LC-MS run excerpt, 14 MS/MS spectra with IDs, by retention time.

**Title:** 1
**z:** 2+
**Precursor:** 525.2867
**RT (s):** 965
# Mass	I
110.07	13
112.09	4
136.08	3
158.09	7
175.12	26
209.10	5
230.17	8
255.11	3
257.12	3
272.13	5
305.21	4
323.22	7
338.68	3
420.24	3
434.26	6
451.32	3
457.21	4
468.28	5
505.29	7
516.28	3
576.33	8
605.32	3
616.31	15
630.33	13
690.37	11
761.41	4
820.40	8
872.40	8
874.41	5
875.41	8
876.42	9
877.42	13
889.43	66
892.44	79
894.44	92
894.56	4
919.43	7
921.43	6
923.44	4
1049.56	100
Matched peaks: y1 = 175.12, y6 = 616.31, b1 = 434.26, b2 = 505.29, b3 = 576.33, b4 = 690.37, b5 = 761.41, y1-NH3 = 158.09, y2-NH3 = 272.13, y4-NH3 = 457.21, p-H2O^2+ = 516.28, p = 1049.56, immonium R-NH3 = 112.09, intact tag = 305.21
ID: (+304.21)-EAANANR
ID confidence: near certain
Precursor error: +0.2 ppm
Bond coverage: 6 of 6
Observed mass: 1048.559 Da

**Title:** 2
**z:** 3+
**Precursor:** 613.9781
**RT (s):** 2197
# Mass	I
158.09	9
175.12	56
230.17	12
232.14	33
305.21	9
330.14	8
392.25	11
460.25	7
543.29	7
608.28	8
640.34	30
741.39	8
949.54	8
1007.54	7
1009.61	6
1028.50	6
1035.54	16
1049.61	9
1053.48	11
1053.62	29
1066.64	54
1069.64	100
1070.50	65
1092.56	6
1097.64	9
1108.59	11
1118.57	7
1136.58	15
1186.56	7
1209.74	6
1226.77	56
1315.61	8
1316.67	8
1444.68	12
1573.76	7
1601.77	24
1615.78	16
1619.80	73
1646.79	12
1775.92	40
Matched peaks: y1 = 175.12, y4 = 460.25, b7 = 1035.54, b8 = 1136.58, y1-NH3 = 158.09, y3-NH3 = 330.14, y5-CH4SO = 543.29, y6-CH4SO = 640.34, y7-CH4SO = 741.39, y10-CH4SO = 1028.50, y12-CH4SO = 1186.56, y13-CH4SO = 1315.61, b8-H2O = 1118.57, b10-CH4SO = 1316.67, a7 = 1007.54, a8 = 1108.59, intact tag = 305.21
ID: (+304.21)-REGTGTETPM(+15.99)IGDR
ID confidence: very likely
Precursor error: +0.4 ppm
Bond coverage: 4 of 13
Observed mass: 1838.912 Da

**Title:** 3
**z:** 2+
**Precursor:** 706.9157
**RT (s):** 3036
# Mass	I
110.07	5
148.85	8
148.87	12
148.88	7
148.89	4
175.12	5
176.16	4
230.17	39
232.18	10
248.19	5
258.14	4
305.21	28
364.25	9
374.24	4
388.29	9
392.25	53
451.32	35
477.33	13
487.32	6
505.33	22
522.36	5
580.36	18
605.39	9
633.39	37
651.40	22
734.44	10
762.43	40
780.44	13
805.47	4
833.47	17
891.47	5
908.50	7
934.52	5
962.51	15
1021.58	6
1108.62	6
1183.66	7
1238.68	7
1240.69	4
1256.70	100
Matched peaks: y1 = 451.32, y2 = 580.36, y3 = 651.40, y4 = 780.44, y5 = 908.50, y6 = 1021.58, b1 = 392.25, b2 = 505.33, b3 = 633.39, b4 = 762.43, b5 = 833.47, b6 = 962.51, y5-NH3 = 891.47, b2-H2O = 487.32, a1 = 364.25, a2 = 477.33, a3 = 605.39, a4 = 734.44, a5 = 805.47, a6 = 934.52, intact tag = 305.21
ID: (+304.21)-SLQEAEK(+304.21)
ID confidence: very likely
Close rivals: (+304.21)-SIQEAEK(+304.21) (long shot)
These differ only by I and L, which have the same mass.
Precursor error: +0.0 ppm
Bond coverage: 6 of 6
Observed mass: 1411.817 Da

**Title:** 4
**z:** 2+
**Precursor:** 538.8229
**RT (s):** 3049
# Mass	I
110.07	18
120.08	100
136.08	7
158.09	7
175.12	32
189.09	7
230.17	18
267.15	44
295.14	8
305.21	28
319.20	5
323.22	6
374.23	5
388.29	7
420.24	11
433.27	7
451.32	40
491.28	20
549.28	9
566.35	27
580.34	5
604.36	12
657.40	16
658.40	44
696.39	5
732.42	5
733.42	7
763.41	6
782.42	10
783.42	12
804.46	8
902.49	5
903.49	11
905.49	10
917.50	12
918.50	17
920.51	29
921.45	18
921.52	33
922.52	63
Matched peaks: y1 = 175.12, y6 = 657.40, b1 = 420.24, b2 = 491.28, b3 = 604.36, b4 = 732.42, y1-NH3 = 158.09, intact tag = 305.21
ID: (+304.21)-DALQAVR
ID confidence: very likely
Precursor error: +0.2 ppm
Bond coverage: 5 of 6
Observed mass: 1075.631 Da

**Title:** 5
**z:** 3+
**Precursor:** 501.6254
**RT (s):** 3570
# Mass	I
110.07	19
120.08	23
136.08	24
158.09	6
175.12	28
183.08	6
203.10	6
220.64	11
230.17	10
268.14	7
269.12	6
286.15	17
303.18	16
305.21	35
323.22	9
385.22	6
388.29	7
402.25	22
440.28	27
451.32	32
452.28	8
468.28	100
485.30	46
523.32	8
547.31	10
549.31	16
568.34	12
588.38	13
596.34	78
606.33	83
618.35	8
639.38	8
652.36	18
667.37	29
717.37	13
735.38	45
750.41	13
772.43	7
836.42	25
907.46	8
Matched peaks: y1 = 175.12, y3 = 402.25, y6 = 772.43, b2 = 547.31, b3 = 618.35, y1-NH3 = 158.09, y3-NH3 = 385.22, intact tag = 305.21
ID: (+304.21)-QNALLEQQVR
ID confidence: very likely
Precursor error: +0.4 ppm
Bond coverage: 5 of 9
Observed mass: 1501.854 Da

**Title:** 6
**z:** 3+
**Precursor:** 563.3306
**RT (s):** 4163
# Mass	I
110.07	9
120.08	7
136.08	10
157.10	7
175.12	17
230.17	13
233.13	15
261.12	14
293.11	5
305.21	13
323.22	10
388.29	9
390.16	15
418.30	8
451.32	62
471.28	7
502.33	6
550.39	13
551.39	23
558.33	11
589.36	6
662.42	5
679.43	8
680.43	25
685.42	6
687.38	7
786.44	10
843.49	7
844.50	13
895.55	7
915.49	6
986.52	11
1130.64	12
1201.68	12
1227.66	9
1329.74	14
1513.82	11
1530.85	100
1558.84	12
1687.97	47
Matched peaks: y1 = 175.12, y5 = 558.33, y6 = 687.38, y7 = 786.44, y8 = 915.49, y9 = 986.52, y11 = 1227.66, b7 = 1130.64, b8 = 1201.68, b9 = 1329.74, p = 1687.97, intact tag = 305.21
ID: (+304.21)-RIQAEVEAQLAR
ID confidence: near certain
Precursor error: -0.1 ppm
Bond coverage: 9 of 11
Observed mass: 1686.970 Da

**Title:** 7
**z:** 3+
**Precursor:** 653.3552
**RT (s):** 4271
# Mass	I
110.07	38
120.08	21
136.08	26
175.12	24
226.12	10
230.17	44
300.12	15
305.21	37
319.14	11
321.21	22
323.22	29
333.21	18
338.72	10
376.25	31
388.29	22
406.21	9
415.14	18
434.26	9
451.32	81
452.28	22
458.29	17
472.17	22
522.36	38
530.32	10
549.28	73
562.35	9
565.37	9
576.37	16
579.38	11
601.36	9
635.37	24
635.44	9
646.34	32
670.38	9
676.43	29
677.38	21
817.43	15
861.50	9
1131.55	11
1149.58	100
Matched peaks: y1 = 451.32, y2 = 579.38, y3 = 676.43, y3^2+ = 338.72, b1 = 434.26, b2 = 549.28, b3 = 646.34, y2-NH3 = 562.35, immonium F = 120.08, immonium Y = 136.08, intact tag = 305.21
ID: (+304.21)-EDPPQTFYPQK(+304.21)
ID confidence: near certain
Precursor error: -0.2 ppm
Bond coverage: 6 of 10
Observed mass: 1957.044 Da

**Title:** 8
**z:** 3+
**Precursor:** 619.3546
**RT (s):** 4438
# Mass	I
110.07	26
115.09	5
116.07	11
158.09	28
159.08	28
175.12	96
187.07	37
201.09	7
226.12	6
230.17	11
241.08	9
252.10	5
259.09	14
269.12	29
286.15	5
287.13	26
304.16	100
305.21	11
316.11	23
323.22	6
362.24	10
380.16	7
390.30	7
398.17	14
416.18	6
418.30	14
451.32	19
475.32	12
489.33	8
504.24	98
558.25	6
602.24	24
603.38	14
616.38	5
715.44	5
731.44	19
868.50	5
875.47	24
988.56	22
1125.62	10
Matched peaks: y1 = 175.12, y5 = 616.38, y6 = 715.44, y7 = 875.47, y8 = 988.56, y9 = 1125.62, b1 = 362.24, b2 = 475.32, b3 = 603.38, b4 = 731.44, b5 = 868.50, y1-NH3 = 158.09, immonium H = 110.07, intact tag = 305.21
ID: (+304.21)-GLQQHLC(+57.02)VVQLTR
ID confidence: near certain
Precursor error: -0.2 ppm
Bond coverage: 9 of 12
Observed mass: 1855.042 Da

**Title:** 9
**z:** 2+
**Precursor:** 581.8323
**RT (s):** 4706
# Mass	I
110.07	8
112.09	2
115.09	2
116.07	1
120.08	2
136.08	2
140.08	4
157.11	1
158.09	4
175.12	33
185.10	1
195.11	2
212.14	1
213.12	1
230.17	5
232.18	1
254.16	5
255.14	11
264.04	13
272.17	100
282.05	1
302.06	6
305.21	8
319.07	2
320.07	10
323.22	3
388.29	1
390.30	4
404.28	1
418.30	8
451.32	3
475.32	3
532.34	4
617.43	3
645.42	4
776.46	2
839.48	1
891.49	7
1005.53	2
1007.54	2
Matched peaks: y1 = 175.12, y2 = 272.17, b1 = 418.30, b2 = 475.32, b3 = 532.34, b4 = 645.42, b5 = 776.46, b6 = 891.49, y1-H2O = 157.11, y1-NH3 = 158.09, y2-H2O = 254.16, y2-NH3 = 255.14, a1 = 390.30, a4 = 617.43, immonium R-NH3 = 112.09, intact tag = 305.21
ID: (+304.21)-LGGLMDPR
ID confidence: near certain
Precursor error: -0.0 ppm
Bond coverage: 7 of 7
Observed mass: 1161.650 Da

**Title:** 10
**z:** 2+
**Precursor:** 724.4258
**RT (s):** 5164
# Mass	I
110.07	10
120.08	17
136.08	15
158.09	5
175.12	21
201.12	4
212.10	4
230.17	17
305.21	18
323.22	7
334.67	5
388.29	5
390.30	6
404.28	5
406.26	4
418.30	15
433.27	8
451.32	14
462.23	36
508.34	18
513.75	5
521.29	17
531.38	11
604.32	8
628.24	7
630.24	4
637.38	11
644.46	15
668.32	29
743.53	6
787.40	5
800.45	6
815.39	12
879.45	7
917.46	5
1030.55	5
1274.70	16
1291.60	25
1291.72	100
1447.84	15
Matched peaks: y1 = 175.12, y4 = 462.23, y8 = 917.46, y9 = 1030.55, b1 = 418.30, b2 = 531.38, b3 = 644.46, b4 = 743.53, y1-NH3 = 158.09, a1 = 390.30, p = 1447.84, intact tag = 305.21
ID: (+304.21)-LLLVQDASER
ID confidence: near certain
Precursor error: +0.3 ppm
Bond coverage: 6 of 9
Observed mass: 1446.837 Da

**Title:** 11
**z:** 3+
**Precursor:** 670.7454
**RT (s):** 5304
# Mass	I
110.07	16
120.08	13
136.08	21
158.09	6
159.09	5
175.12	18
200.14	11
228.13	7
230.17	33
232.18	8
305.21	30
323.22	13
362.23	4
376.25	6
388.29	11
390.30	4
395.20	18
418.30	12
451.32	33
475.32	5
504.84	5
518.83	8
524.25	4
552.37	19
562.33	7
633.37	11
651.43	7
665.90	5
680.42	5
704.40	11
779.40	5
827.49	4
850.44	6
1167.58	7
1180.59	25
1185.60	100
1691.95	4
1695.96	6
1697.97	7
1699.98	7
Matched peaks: y1 = 451.32, y2 = 552.37, y3 = 680.42, y4 = 827.49, b4^2+ = 518.83, b6^2+ = 665.90, immonium F = 120.08, intact tag = 305.21
ID: (+304.21)-K(+304.21)LGEFFQTK(+304.21)
ID confidence: near certain
Precursor error: +0.6 ppm
Bond coverage: 5 of 8
Observed mass: 2009.214 Da

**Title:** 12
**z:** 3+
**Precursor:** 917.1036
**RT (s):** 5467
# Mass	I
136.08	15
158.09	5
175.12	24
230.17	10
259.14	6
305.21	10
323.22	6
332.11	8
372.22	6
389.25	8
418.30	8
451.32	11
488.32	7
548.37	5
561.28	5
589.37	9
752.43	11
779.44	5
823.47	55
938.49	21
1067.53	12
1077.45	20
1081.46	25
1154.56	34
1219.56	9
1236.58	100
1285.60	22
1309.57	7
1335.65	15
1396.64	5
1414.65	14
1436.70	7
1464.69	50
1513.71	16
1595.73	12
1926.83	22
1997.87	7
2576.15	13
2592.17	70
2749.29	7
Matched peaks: y1 = 175.12, y3 = 389.25, y4 = 488.32, y5 = 589.37, y6 = 752.43, y7 = 823.47, y8 = 938.49, y9 = 1067.53, y10 = 1154.56, y11 = 1285.60, y12 = 1414.65, y13 = 1513.71, b1 = 418.30, b6^2+ = 561.28, b7 = 1236.58, b8 = 1335.65, b9 = 1464.69, b10 = 1595.73, b13 = 1926.83, b14 = 1997.87, y1-NH3 = 158.09, y2-NH3 = 259.14, y3-NH3 = 372.22, y12-H2O = 1396.64, b7-NH3 = 1219.56, a9 = 1436.70, p = 2749.29, int(SED) = 332.11, immonium Y = 136.08, intact tag = 305.21
ID: (+304.21)-IRC(+57.02)EEEDVEMSEDAYTVLTR
ID confidence: near certain
Precursor error: -0.6 ppm
Bond coverage: 14 of 19
Observed mass: 2748.289 Da

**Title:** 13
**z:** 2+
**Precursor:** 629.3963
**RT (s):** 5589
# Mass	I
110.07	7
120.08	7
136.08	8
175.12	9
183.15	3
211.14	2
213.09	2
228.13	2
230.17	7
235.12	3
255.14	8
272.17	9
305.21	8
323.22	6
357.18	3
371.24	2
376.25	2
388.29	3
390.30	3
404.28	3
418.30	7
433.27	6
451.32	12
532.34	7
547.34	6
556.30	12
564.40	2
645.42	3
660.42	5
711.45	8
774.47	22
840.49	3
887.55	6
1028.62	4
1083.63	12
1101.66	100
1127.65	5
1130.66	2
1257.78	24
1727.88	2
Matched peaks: y1 = 175.12, y2 = 272.17, y3 = 371.24, y6 = 711.45, y7 = 840.49, b1 = 418.30, b2 = 547.34, b3 = 660.42, b4 = 774.47, b5 = 887.55, y2-NH3 = 255.14, a1 = 390.30, p = 1257.78, int(ELN) = 357.18, intact tag = 305.21
ID: (+304.21)-LELNIVPR
ID confidence: near certain
Precursor error: +0.3 ppm
Bond coverage: 7 of 7
Observed mass: 1256.778 Da

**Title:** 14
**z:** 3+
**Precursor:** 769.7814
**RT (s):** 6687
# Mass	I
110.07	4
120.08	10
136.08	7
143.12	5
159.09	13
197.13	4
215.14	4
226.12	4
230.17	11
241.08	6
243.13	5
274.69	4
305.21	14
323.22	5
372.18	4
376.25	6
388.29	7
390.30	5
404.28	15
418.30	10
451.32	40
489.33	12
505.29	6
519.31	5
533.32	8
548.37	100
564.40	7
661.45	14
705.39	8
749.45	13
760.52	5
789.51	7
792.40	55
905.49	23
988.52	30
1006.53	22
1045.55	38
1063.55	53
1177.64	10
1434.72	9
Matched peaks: y1 = 451.32, y2 = 548.37, y2^2+ = 274.69, y3 = 661.45, y4 = 760.52, b1 = 404.28, b2 = 533.32, b5 = 792.40, b6 = 905.49, b7 = 1006.53, b8 = 1063.55, b11 = 1434.72, b7-H2O = 988.52, b8-H2O = 1045.55, int(IT-H2O) = 197.13, int(IT) = 215.14, int(IE) = 243.13, int(IEE) = 372.18, intact tag = 305.21
ID: (+304.21)-VEGSDITGIEEIVIPK(+304.21)
ID confidence: near certain
Precursor error: -0.3 ppm
Bond coverage: 11 of 15
Observed mass: 2306.322 Da

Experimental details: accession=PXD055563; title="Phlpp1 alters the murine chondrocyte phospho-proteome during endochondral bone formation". Source organism: Mus musculus. The sample: material: chondrocytes; extract: total protein (unenriched); fraction: 11. Proteins were digested with trypsin. Spectra from Orbitrap Fusion Lumos.